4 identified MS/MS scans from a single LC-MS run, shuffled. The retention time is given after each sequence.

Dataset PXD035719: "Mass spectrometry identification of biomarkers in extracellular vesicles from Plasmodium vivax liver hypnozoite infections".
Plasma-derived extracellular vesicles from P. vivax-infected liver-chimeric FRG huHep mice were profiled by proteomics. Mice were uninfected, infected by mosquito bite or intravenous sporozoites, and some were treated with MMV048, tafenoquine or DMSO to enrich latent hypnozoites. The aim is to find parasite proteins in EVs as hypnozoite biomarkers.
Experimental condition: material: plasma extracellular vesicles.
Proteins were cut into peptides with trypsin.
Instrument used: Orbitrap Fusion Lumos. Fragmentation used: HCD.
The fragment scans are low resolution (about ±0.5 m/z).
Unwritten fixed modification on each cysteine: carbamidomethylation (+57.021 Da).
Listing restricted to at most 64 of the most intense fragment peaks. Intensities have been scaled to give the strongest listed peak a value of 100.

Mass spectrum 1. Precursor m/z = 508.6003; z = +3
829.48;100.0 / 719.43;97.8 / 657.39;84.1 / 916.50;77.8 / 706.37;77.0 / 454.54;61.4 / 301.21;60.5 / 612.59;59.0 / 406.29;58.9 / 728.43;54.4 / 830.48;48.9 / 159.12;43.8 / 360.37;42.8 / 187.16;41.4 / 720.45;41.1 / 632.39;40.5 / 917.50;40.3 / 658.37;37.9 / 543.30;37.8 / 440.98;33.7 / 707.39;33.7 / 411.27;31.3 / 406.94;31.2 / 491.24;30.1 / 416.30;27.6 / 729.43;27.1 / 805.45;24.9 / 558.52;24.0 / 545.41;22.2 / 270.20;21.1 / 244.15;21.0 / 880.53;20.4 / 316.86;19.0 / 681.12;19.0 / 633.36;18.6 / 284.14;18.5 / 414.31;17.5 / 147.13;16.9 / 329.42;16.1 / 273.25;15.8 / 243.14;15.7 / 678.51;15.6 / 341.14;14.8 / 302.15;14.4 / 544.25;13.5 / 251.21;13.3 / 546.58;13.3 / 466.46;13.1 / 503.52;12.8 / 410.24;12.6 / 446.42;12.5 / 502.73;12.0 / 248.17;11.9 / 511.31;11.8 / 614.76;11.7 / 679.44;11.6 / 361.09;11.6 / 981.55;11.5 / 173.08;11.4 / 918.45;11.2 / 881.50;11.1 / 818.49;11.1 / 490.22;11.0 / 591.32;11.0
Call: YHLEYVSSELRK
ID confidence: 99%
Peaks accounted for: 147.13 -> y1 | 273.25 -> y4++ or a2 | 301.21 -> b2 | 316.86 -> y5++ | 360.37 -> y6++ | 410.24 -> y7++ | 414.31 -> b3 | 416.30 -> y3 | 454.54 -> y11+++ | 490.22 -> b8++ | 491.24 -> y8++ | 502.73 -> parent-H2O+++ | 543.30 -> b4 | 544.25 -> b4 M+1 | 545.41 -> y4 | 612.59 -> y10++ | 632.39 -> y5 | 633.36 -> y5 M+1 | 681.12 -> y11++ | 706.37 -> b5 | 707.39 -> b5 M+1 | 719.43 -> y6 | 720.45 -> y6 M+1 | 805.45 -> b6 | 818.49 -> y7 | 981.55 -> y8
Eluted at 47.4 min

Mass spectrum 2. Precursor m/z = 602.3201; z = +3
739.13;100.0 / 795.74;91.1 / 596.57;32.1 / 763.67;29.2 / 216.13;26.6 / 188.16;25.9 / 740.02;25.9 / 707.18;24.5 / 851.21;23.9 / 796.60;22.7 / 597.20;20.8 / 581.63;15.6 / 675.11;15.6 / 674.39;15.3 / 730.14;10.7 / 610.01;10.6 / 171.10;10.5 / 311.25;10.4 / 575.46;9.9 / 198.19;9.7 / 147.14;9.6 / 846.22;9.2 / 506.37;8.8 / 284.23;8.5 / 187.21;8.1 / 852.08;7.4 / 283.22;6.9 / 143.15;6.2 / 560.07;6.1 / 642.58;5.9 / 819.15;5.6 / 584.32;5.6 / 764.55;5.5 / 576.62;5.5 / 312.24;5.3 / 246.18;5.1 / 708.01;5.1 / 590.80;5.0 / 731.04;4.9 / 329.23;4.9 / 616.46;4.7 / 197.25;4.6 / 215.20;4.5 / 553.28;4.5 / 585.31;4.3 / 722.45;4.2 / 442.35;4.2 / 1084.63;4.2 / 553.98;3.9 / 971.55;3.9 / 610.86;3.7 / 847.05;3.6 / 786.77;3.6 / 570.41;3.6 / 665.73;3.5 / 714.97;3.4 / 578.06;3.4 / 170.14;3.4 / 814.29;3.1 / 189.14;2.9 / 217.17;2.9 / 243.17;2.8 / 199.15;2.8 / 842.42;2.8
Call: NTIEELNRLTDM(ox)LVK
ID confidence: 99%
Peaks accounted for: 147.14 -> y1 | 188.16 -> a2 | 198.19 -> b2-H2O | 216.13 -> b2 | 246.18 -> y2 | 311.25 -> b3-H2O or y5++ | 329.23 -> b3 | 506.37 -> y4 | 553.28 -> y9++ | 596.57 -> parent-H2O+++ | 610.01 -> y10++ | 674.39 -> y11++ | 722.45 -> y6 | 730.14 -> y12-H2O++ | 739.13 -> y12++ | 795.74 -> y13++ | 814.29 -> b7 | 846.22 -> y14++
Eluted at 90.1 min

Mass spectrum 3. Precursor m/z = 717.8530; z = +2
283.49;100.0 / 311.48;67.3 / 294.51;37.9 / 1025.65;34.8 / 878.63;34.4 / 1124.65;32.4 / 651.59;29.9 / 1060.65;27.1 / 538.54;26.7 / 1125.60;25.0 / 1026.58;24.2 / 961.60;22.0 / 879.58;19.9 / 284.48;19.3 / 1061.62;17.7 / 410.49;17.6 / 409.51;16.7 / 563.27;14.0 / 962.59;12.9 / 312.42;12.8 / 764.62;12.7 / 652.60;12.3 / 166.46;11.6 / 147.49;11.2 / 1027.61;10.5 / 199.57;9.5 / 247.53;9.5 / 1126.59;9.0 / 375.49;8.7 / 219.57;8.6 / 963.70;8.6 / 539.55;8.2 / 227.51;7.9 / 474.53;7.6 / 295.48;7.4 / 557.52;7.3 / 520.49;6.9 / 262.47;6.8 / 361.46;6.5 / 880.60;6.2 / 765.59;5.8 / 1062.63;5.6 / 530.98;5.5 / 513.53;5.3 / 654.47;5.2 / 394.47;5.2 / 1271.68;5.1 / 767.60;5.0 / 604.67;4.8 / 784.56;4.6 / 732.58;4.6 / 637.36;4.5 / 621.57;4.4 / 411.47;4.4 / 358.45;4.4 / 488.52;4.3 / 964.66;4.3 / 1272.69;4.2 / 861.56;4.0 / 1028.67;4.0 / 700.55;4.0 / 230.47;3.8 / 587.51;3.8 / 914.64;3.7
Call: YFVM(ox)NLIEDFK
ID confidence: 99%
Peaks accounted for: 147.49 -> y1 | 283.49 -> a2 | 294.51 -> y2 | 311.48 -> b2 | 409.51 -> y3 | 410.49 -> b3 | 411.47 -> b3 M+1 | 513.53 -> y8++ | 520.49 -> y4-H2O | 538.54 -> y4 | 557.52 -> b4 | 563.27 -> y9++ | 651.59 -> y5 | 652.60 -> y5 M+1 | 654.47 -> b5-NH3 | 764.62 -> y6 | 765.59 -> y6 M+1 | 767.60 -> b6-NH3 | 784.56 -> b6 | 861.56 -> y7-NH3 | 878.63 -> y7 | 879.58 -> y7 M+1 | 1025.65 -> y8 | 1026.58 -> y8 M+1 | 1124.65 -> y9 | 1125.60 -> y9 M+1
Eluted at 93.0 min

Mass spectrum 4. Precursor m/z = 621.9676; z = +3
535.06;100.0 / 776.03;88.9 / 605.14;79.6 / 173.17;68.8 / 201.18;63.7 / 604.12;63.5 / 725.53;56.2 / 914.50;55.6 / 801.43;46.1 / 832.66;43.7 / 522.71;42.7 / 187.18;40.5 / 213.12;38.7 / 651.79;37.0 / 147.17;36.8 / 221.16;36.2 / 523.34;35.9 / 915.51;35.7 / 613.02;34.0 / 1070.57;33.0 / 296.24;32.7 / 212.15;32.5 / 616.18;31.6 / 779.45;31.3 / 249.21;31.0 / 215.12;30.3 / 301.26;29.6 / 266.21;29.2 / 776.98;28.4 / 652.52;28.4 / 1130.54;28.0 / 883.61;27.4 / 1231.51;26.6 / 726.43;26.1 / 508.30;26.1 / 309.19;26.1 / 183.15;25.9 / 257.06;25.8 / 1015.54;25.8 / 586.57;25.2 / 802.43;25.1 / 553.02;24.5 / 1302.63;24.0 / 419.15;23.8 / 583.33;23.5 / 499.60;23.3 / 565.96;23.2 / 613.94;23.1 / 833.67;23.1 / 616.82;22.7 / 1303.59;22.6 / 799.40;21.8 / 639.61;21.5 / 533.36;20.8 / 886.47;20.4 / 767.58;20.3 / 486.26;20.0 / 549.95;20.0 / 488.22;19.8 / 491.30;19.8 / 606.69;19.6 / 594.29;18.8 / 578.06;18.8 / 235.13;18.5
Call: VTITFATDESGNHTGWK
ID confidence: 99%
Peaks accounted for: 147.17 -> y1 | 173.17 -> a2 | 183.15 -> b2-H2O | 201.18 -> b2 | 296.24 -> y8+++ or b3-H2O | 491.30 -> y4 | 508.30 -> y9++ | 533.36 -> b10++ | 553.02 -> b11-H2O++ | 565.96 -> y10++ | 651.79 -> y12++ | 725.53 -> y13++ | 776.03 -> y14++ | 799.40 -> y7 | 832.66 -> y15++ | 886.47 -> y8 | 1015.54 -> y9 | 1130.54 -> y10 | 1231.51 -> y11 | 1302.63 -> y12 | 1303.59 -> y12 M+1
Eluted at 63.2 min